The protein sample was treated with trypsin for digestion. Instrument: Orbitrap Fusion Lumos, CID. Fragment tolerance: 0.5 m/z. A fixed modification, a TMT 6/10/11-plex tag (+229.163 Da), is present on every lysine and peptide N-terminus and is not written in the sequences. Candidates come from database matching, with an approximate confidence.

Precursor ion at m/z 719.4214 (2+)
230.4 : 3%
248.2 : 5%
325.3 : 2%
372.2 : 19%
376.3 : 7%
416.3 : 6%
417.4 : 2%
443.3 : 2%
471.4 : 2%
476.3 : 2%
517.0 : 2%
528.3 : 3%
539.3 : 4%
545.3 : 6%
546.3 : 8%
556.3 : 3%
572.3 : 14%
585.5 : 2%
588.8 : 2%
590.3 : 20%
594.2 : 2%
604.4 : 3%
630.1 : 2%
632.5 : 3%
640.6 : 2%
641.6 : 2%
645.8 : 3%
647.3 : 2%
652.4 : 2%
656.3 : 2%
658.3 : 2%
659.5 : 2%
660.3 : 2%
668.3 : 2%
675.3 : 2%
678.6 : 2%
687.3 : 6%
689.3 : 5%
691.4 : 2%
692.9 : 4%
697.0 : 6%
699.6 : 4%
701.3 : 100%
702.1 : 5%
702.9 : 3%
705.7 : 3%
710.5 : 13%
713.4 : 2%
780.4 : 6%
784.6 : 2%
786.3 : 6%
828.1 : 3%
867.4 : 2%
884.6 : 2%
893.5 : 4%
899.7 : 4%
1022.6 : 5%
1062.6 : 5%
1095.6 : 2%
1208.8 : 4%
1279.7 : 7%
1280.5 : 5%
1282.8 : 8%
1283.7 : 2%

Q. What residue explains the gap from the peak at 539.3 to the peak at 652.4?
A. The step is 113.1; leucine or isoleucine (L/I) has residue mass 113.1 and matches it.

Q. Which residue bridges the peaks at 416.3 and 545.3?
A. The distance between the peaks is 129.0, which fits the residue mass of glutamate (E), 129.0.

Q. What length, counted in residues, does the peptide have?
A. Residue count: 8.

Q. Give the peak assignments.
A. 376.3 is y1 +K, 539.3 is y2 +Y, 652.4 is y3 +I, 780.4 is y4 +Q, 893.5 is y5 +I, 1022.6 is y6 +E, 416.3 is b2 +AD, 545.3 is b3 +E, 658.3 is b4 +I, 1062.6 is b7 +QIY, 710.5 is prec-H2O^2, 417.4 is b2 isotope

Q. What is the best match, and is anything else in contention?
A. ADEIQIYK, probability 0.99

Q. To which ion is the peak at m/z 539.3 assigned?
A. m/z 539.3 corresponds to y2, i.e. the last 2 residues (YK), charge 1+.